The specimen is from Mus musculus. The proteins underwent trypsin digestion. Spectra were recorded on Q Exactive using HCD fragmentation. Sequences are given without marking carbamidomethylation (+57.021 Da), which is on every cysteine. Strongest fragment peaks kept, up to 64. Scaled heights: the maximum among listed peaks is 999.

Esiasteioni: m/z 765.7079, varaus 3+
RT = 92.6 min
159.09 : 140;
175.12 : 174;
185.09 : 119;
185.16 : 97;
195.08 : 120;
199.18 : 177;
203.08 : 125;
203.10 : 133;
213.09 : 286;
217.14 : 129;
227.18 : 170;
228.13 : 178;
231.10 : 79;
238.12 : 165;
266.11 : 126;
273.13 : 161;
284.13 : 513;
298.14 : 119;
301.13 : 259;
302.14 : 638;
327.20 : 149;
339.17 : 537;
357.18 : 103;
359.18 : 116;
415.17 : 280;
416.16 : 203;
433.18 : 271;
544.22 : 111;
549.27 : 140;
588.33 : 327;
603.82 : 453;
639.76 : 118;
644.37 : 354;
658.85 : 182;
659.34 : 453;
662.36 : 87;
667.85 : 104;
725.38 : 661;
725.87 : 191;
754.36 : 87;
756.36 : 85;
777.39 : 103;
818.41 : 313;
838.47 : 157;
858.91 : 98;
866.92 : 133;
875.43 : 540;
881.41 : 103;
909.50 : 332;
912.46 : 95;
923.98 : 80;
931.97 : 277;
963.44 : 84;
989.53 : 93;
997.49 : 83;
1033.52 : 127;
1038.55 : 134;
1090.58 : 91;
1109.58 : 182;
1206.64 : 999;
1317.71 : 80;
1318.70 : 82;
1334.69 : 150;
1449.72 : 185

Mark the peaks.
y1 +R = 175.12, y4 +NWI = 588.33, y5 +H = 725.38, y6 +I = 838.47, y7 +A = 909.50, y8 +E = 1038.55, y9 +A = 1109.58, y10 +P = 1206.64, y10^2 = 603.82, y11 +Q = 1334.69, y11^2 = 667.85, y12 +D = 1449.72, y13^2 +W = 818.41, y14^2 +N = 875.43, y15^2 +I = 931.97, y16^2 +M = 997.49, b2 +ET = 231.10, b3 +A = 302.14, b4 +M = 433.18, y11-H2O^2 = 658.85, y11-NH3^2 = 659.34, y14-NH3^2 = 866.92, b2-H2O = 213.09, b3-H2O = 284.13, b4-H2O = 415.17, a2 = 203.10, int AM = 203.08, int IN = 228.13, int NW-CO = 273.13, int PAE = 298.14, int NW = 301.13, int MIN = 359.18, int NWD = 416.16, int NWDQ = 544.22, imm(W) = 159.09

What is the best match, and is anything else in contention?
ETAMINWDQPAEAIHNWIR (0.99)

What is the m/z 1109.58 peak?
m/z 1109.58 is y9: the last 9 residues (AEAIHNWIR), charge 1+.

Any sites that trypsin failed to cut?
Missed sites: 0.

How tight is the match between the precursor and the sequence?
Expected m/z 765.7040; deviation +5.1 ppm.